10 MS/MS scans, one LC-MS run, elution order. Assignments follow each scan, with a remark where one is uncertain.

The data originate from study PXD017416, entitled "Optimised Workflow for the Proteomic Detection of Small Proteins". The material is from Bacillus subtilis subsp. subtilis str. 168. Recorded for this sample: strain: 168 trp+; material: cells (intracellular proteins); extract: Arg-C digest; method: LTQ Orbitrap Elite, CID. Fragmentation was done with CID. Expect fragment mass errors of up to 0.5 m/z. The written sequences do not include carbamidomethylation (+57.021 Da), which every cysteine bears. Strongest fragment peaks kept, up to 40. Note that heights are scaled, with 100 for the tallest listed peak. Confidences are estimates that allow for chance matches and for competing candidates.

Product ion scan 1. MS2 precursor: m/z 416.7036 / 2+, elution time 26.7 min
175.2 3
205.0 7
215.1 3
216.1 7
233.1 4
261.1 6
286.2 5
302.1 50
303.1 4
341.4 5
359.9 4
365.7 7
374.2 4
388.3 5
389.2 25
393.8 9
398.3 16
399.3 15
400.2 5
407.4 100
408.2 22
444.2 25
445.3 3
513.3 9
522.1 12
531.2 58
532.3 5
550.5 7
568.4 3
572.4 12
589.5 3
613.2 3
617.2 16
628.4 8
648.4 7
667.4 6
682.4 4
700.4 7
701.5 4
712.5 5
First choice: KSPMSPW
Certainty: 0.95
Alternatives: nothing close
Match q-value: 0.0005 | Measured neutral mass: 831.393 Da
Explained peaks:
205.0  y1
216.1  b2
302.1  y2
389.2  y3
407.4  precursor-H2O 2+
444.2  b4
445.3  b4 isotope
513.3  b5-H2O
531.2  b5
532.3  b5 isotope
617.2  y5
628.4  b6

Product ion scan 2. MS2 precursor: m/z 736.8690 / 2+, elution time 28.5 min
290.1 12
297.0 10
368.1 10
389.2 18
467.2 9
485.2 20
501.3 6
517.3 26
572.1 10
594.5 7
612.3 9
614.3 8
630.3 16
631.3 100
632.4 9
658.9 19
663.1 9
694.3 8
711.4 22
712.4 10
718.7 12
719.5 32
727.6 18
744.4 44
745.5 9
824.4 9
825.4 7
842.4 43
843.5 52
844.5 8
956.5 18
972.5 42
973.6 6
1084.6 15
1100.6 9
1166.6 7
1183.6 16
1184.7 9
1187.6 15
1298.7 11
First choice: GVESQEVLNQVDR
Certainty: 0.99
Alternatives: nothing close
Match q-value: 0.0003 | Measured neutral mass: 1471.723 Da
Explained peaks:
290.1  y2
389.2  y3
501.3  b5
517.3  y4
594.5  y10 2+
612.3  b6-H2O
614.3  y5-NH3
630.3  b6
631.3  y5
632.4  y5 isotope
658.9  y11 2+
711.4  b7-H2O
744.4  y6
745.5  y6 isotope
824.4  b8-H2O
842.4  b8
843.5  y7
844.5  y7 isotope
956.5  b9
972.5  y8
973.6  y8 isotope
1084.6  b10
1100.6  y9
1166.6  b11-NH3
1183.6  b11
1184.7  b11 isotope
1187.6  y10
1298.7  b12

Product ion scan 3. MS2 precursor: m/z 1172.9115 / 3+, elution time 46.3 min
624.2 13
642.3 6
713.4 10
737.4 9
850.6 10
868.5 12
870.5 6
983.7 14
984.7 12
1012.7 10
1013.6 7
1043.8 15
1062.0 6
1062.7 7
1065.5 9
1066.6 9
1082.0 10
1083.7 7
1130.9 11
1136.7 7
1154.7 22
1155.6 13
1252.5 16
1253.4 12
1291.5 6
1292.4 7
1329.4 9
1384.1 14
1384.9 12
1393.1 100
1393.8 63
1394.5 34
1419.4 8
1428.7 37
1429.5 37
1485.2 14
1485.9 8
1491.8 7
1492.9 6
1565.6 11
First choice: TGIDCLAPALGSVHGPYKGEPN[+0.9840]LGFKEMEEIGK via the M+1 peak
Certainty: 0.55
Alternatives: nothing close
Measured neutral mass: 3515.713 Da (M+1 peak)
Explained peaks:
642.3  b6-H2O
713.4  b7-H2O
1012.7  b20 2+
1062.7  y19 2+
1130.9  y20 2+
1252.5  y23 2+
1393.1  y26 2+
1428.7  y27 2+
1485.2  y28 2+
1565.6  y29 2+

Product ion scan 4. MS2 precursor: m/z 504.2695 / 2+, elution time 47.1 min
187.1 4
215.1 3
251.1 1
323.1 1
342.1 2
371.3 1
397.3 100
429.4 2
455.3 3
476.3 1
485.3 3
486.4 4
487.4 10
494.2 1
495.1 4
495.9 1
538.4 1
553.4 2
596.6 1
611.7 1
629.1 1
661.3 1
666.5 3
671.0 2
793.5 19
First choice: DVPQLIWH
Certainty: 0.65
Alternatives: nothing close
Measured neutral mass: 1006.524 Da
Explained peaks:
187.1  a2
215.1  b2
397.3  y6 2+
455.3  y3
666.5  b6
793.5  y6

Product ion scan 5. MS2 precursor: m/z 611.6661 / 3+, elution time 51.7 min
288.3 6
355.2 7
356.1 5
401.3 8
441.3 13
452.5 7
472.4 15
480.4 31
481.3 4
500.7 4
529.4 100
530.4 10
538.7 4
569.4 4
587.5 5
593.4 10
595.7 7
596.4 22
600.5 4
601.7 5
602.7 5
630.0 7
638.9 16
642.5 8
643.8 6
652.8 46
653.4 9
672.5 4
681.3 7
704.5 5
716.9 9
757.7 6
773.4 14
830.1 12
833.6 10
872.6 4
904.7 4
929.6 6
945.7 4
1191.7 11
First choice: KLLDYAEAGDN[+0.9840]IGALLR
Certainty: 0.98
Alternatives: nothing close
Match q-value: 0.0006 | Measured neutral mass: 1831.976 Da
Explained peaks:
288.3  y2
401.3  y3
472.4  y4
529.4  y5
530.4  y5 isotope
538.7  b10 2+
587.5  b11-H2O 2+
596.4  b11 2+
642.5  y6
643.8  b12-H2O 2+
652.8  b12 2+
672.5  b13-H2O 2+
681.3  b13 2+
704.5  b6
716.9  b14 2+
773.4  b15 2+
830.1  b16 2+
833.6  b7
872.6  y8
904.7  b8
929.6  y9
1191.7  b11

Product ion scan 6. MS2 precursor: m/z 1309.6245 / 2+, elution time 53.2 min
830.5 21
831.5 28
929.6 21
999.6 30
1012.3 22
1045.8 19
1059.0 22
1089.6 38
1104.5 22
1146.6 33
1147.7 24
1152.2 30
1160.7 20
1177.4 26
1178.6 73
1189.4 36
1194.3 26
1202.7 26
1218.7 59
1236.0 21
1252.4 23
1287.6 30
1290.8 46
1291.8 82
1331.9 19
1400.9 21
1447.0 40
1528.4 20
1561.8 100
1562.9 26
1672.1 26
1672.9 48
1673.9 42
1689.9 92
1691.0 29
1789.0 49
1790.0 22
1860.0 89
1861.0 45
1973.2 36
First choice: GLGSDTDIAVQDDIEEEESLDIVR
Certainty: 0.90
Alternatives: nothing close
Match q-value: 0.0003 | Measured neutral mass: 2617.234 Da
Explained peaks:
830.5  b9
831.5  y7
929.6  b10
1089.6  y9
1218.7  y10
1287.6  b13
1331.9  y11
1400.9  b14
1561.8  y13
1562.9  y13 isotope
1672.9  y14-NH3
1673.9  y14-NH3 isotope
1689.9  y14
1691.0  y14 isotope
1789.0  y15
1790.0  y15 isotope
1860.0  y16
1861.0  y16 isotope
1973.2  y17

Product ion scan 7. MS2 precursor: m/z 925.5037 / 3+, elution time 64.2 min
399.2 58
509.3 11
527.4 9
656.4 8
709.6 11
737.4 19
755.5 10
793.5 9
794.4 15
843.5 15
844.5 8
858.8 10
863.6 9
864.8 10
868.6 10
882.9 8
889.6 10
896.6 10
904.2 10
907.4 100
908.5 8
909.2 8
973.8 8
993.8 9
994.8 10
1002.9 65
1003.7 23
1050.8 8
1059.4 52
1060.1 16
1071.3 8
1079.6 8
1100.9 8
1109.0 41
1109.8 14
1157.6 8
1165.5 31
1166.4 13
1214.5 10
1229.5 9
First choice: SDLQLVLGLVTSKFGELENPDDVKR via the M+2 peak
Certainty: 0.75
Alternatives: SDLQLVLGLVTSKFGELEN[+0.9840]PDDVKR via the M+1 peak 0.10
Measured neutral mass: 2773.489 Da (M+2 peak)
Explained peaks (best match):
656.4  b6
843.5  y7
973.8  y17 2+
1002.9  y18 2+
1059.4  y19 2+
1071.3  b20 2+
1109.0  y20 2+
1165.5  y21 2+
1214.5  y10
1229.5  y22 2+

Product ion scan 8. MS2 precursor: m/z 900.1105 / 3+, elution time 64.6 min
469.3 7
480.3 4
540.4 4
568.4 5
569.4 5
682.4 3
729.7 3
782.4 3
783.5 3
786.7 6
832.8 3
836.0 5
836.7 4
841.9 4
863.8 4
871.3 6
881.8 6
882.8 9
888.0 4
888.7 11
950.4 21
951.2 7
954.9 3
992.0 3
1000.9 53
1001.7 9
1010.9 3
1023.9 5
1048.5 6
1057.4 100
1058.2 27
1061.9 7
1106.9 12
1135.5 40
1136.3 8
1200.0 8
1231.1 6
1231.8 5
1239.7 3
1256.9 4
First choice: EGNEGVLTVEVDAETFKTALDDAFK
Certainty: 0.90
Alternatives: nothing close
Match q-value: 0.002 | Measured neutral mass: 2697.310 Da
Explained peaks:
480.3  y4
782.4  b8-H2O
836.0  y15 2+
950.4  y17 2+
1000.9  y18 2+
1057.4  y19 2+
1106.9  y20 2+
1135.5  y21 2+
1200.0  y22 2+
1239.7  y11-NH3

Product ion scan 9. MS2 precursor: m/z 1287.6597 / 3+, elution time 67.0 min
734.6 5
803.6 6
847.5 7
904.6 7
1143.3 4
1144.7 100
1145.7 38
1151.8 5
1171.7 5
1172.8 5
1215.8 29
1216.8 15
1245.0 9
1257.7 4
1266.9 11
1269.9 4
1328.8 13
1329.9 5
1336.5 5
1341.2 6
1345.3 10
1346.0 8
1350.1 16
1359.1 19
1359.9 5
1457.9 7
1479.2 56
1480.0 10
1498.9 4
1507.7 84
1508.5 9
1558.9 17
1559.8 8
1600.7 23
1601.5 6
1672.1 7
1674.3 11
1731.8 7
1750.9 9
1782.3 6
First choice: ALLTDFWGPGLN[+0.9840]SGPYEEKIITELAPEDDDLVLTK
Certainty: 0.90
Alternatives: nothing close
Measured neutral mass: 3859.957 Da
Explained peaks:
803.6  y7
847.5  b7
904.6  b8
1143.3  b21-H2O 2+
1144.7  y10
1145.7  y10 isotope
1171.7  b11
1172.8  b11 isotope
1215.8  y11
1216.8  y11 isotope
1245.0  y22 2+
1269.9  b12-NH3
1328.8  y12
1329.9  y12 isotope
1346.0  y24 2+
1359.1  b25 2+
1457.9  y13
1479.2  y27 2+
1498.9  y28-H2O 2+
1507.7  y28 2+
1558.9  y14
1559.8  y14 isotope
1600.7  y29 2+
1672.1  y15
1674.3  y30 2+
1731.8  y31 2+
1750.9  b32 2+
1782.3  y32 2+

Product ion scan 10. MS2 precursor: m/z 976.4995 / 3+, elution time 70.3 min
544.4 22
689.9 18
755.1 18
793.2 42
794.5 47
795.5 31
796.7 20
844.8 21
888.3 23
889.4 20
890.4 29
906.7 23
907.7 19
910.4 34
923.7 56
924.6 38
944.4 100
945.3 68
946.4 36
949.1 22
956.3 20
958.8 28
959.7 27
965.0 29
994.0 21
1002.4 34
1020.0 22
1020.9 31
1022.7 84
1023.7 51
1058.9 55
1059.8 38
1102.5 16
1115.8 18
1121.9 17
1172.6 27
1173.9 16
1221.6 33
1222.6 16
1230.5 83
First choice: EPELDNLLLDSYFKN[+0.9840]IVESYQGALR
Certainty: 0.85
Alternatives: nothing close
Measured neutral mass: 2926.477 Da
Explained peaks:
544.4  y5
689.9  y12 2+
794.5  y7
888.3  b15-H2O 2+ or y15 2+
906.7  b8-H2O or y8-NH3
923.7  y8
1022.7  y9
1023.7  y9 isotope
1058.9  y18 2+ or b18-H2O 2+
1115.8  y19 2+
1172.6  y20 2+
1230.5  y21 2+